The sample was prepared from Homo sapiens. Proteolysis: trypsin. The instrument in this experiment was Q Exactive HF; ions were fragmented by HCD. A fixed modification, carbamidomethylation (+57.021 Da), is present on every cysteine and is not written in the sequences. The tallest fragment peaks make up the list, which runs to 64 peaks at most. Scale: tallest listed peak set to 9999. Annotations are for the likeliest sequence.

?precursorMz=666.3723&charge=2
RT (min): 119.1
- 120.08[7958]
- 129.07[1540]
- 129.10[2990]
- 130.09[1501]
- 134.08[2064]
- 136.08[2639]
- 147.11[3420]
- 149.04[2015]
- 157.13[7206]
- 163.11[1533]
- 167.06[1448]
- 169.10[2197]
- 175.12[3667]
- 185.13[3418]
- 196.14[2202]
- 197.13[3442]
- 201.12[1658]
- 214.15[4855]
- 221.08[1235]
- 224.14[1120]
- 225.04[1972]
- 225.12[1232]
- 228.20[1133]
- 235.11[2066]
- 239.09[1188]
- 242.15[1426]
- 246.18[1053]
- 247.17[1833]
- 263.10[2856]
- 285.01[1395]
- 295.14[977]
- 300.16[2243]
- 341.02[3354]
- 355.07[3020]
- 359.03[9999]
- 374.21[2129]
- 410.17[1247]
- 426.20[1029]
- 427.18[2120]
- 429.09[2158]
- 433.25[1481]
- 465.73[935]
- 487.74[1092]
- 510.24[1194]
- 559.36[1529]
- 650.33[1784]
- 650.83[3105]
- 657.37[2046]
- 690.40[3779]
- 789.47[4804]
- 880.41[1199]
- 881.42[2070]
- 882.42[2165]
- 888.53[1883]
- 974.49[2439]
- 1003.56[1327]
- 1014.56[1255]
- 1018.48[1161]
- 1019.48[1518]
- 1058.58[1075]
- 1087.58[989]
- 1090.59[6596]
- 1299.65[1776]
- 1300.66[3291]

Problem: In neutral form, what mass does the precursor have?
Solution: 1330.730 Da, from (m/z − 1.00728) × 2.

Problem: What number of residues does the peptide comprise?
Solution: 12 amino acid residues.

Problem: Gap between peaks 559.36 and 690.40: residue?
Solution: The two peaks differ by 131.04; this matches methionine (M), residue mass 131.04.

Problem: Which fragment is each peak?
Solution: 175.12 y1 +R; 559.36 y5; 690.40 y6 +M; 789.47 y7 +V; 888.53 y8 +V; 1003.56 y9 +D; 1090.59 y10 +S; 242.15 b2 +QI; 224.14 b2-H2O; 225.12 b2-NH3; 426.20 b4-H2O; 427.18 b4-NH3; 214.15 a2; 657.37 prec-H2O++

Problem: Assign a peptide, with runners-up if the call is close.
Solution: QISDVVMASLLR, probability 99%

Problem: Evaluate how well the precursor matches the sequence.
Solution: Compared with the calculated m/z (666.3712), the error amounts to +1.6 ppm.

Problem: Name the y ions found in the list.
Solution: y1, y5, y6, y7, y8, y9 and y10.

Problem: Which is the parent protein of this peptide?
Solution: Importin subunit beta-1 (KPNB1, Q14974), residues 602 to 613.